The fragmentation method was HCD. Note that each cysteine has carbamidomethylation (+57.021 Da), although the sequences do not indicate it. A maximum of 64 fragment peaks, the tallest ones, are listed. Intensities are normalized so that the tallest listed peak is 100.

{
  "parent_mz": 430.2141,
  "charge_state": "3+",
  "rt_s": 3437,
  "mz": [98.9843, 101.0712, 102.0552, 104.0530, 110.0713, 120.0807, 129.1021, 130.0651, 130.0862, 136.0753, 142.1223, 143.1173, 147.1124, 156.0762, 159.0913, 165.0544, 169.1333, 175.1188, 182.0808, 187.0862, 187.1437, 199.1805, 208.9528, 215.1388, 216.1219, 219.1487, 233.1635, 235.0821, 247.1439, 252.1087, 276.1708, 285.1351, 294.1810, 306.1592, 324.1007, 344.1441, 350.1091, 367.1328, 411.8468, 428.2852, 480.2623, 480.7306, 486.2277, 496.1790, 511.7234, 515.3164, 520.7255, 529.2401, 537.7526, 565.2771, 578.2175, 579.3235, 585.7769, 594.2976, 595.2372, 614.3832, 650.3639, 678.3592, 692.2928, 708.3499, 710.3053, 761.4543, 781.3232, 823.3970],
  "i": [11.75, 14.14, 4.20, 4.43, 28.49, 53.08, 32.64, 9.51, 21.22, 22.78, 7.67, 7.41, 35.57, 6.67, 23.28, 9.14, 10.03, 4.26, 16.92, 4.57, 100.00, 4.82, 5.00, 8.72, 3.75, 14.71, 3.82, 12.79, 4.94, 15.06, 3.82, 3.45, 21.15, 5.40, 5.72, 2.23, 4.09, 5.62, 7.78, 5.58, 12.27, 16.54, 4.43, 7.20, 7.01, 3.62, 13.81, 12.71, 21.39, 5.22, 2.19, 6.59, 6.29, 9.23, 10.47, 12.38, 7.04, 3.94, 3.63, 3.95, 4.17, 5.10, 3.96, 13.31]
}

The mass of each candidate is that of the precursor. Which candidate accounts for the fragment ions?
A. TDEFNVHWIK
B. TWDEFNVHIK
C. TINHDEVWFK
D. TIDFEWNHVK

(C)

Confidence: firm, 99%
Fragment ions: 102.0552 -> imm. E, 110.0713 -> imm. H, 120.0807 -> imm. F, 129.1021 -> y1-H2O, 130.0862 -> y1-NH3, 147.1124 -> y1, 159.0913 -> imm. W, 187.1437 -> a2, 215.1388 -> b2, 252.1087 -> int NH, 276.1708 -> y2-H2O, 294.1810 -> y2, 344.1441 -> int DEV, 367.1328 -> int NHD, 480.2623 -> y3, 480.7306 -> y7(2+), 496.1790 -> int NHDE, 529.2401 -> y8-NH3(2+), 537.7526 -> y8(2+), 579.3235 -> y4, 585.7769 -> y9-NH3(2+), 594.2976 -> y9(2+), 692.2928 -> b6-H2O, 710.3053 -> b6, 823.3970 -> y6